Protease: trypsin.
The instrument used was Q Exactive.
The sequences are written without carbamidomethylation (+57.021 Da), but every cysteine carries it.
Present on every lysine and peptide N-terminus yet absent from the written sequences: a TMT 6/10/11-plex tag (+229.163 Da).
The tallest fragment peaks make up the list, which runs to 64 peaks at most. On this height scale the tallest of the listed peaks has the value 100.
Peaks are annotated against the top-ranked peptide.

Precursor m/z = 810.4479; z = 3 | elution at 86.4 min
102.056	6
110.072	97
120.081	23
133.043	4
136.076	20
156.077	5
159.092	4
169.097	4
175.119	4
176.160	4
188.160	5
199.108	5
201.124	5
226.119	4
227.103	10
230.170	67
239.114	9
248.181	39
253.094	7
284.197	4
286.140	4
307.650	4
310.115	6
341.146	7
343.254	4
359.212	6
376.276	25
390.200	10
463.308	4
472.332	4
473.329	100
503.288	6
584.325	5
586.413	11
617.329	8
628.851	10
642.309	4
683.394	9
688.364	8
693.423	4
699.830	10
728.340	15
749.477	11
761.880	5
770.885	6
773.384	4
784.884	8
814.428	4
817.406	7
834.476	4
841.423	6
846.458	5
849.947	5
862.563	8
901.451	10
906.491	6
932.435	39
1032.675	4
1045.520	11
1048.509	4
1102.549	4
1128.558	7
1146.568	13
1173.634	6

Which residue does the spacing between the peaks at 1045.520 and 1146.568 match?
A gap of 101.048 fits threonine (T), residue mass 101.048.

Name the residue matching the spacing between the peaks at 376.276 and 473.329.
The gap is 97.053, which matches proline (P), residue mass 97.053.

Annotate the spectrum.
| m/z | ion |
|---|---|
| 102.056 | imm. E |
| 110.072 | imm. H |
| 133.043 | imm. C(cam) |
| 136.076 | imm. Y |
| 230.170 | cleaved tag |
| 239.114 | internal-TH |
| 284.197 | internal-GII |
| 376.276 | y1 |
| 390.200 | b1 |
| 473.329 | y2 |
| 503.288 | b2 |
| 586.413 | y3 |
| 617.329 | b3 |
| 688.364 | b4 |
| 749.477 | y4 |
| 817.406 | b5 |
| 862.563 | y5 |
| 932.435 | b6 |
| 1032.675 | y7 |
| 1045.520 | b7 |
| 1128.558 | b8-H2O |
| 1146.568 | b8 |

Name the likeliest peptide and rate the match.
CINAEDITHNGIIYIPK (prob. 99%)